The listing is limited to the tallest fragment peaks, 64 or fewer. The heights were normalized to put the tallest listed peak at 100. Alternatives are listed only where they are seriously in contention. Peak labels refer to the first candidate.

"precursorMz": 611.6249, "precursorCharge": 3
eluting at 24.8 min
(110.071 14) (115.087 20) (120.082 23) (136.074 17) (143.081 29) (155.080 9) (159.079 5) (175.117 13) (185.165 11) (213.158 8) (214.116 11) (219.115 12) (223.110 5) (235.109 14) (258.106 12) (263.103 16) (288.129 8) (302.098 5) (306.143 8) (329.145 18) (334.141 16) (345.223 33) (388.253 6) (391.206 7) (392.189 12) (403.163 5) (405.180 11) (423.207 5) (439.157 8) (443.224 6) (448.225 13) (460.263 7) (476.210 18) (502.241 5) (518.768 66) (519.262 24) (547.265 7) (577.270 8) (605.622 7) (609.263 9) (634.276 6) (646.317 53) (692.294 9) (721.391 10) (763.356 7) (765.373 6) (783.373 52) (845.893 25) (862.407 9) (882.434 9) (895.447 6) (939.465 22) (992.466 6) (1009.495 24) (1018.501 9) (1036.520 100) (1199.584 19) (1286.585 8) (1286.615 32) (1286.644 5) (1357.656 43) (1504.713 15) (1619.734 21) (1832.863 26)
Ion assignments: 110.07 imm H, 115.09 a2, 120.08 imm F, 136.07 imm Y, 143.08 b2, 155.08 int PG, 175.12 y1, 214.12 b3, 235.11 int DF-CO, 258.11 int AAD, 263.10 int DF, 302.10 int GED, 306.14 int FAS, 329.15 b4, 334.14 int ADF, 345.22 y3, 391.21 int PGVH, 392.19 y7++, 439.16 int HGED, 443.22 y4-NH3, 476.21 b5, 518.77 y10++, 577.27 int PGVHGE, 605.62 prec-H2O+++, 634.28 b7, 646.32 y6, 765.37 y7-H2O, 783.37 y7, 845.89 y16++, 882.43 y8, 939.47 y9, 1018.50 y10-H2O, 1036.52 y10, 1199.58 y11, 1286.62 y12, 1357.66 y13, 1504.71 y14, 1619.73 y15, 1832.86 prec
Ranked matches:
- AAADFASYPGVHGEDAVR | 0.99
Elemental formula: C80H117N23O27
Bond coverage: 13 of 17
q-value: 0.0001

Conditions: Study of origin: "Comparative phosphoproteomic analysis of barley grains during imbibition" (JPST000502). Experimental condition: organism: Hordeum vulgare; strain: Golden Promise; material: embryo; extract: phosphopeptide enrichment (HAMMOC, titania). Proteins were cut into peptides with trypsin. Note that the instrument was TripleTOF 5600.